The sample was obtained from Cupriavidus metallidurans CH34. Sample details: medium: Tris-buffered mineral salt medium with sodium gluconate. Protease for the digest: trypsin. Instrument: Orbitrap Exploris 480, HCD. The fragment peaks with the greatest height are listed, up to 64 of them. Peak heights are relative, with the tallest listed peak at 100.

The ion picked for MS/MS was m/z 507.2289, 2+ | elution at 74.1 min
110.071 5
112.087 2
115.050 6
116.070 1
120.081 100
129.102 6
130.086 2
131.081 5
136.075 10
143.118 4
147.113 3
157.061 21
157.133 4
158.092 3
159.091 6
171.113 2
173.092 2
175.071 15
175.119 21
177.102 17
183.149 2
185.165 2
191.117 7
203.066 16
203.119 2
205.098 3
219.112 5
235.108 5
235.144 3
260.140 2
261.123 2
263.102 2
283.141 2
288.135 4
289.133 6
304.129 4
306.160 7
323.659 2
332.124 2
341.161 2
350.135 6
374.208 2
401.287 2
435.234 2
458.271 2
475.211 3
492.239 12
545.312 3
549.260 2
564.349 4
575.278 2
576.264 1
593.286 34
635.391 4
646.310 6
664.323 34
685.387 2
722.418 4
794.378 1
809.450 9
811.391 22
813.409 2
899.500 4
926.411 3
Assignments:
- 112.087: imm. R-NH3
- 120.081: imm. F
- 158.092: y1-NH3
- 159.091: imm. W
- 173.092: int(AT)
- 175.071: a2
- 175.119: y1
- 191.117: int(FA-CO)
- 203.066: b2
- 219.112: int(FA)
- 235.108: int(DF-CO)
- 260.140: int(TW-CO)
- 263.102: int(DF)
- 288.135: int(TW)
- 289.133: y2-NH3
- 306.160: y2
- 323.659: y5-H2O++
- 332.124: b3-H2O
- 350.135: b3
- 475.211: y3-NH3
- 492.239: y3
- 575.278: y4-H2O
- 576.264: y4-NH3
- 593.286: y4
- 646.310: y5-H2O
- 664.323: y5
- 811.391: y6
- 926.411: y7
Best hit: SDFATWMR [very strong, 99%]
Modified residues: none
Chemical formula: C45H64N12O13S
Theoretical neutral mass: 1012.4437 Da
From protein: Geranyltranstransferase (ispA, Q1LK33)
Residues whose order the peaks leave open: none
Likely co-fragmented peptide: GFSSAYLLR (2+), giving b2 205.098, y3 401.287, y4 564.349, y5 635.391, y6 722.418, y7 809.450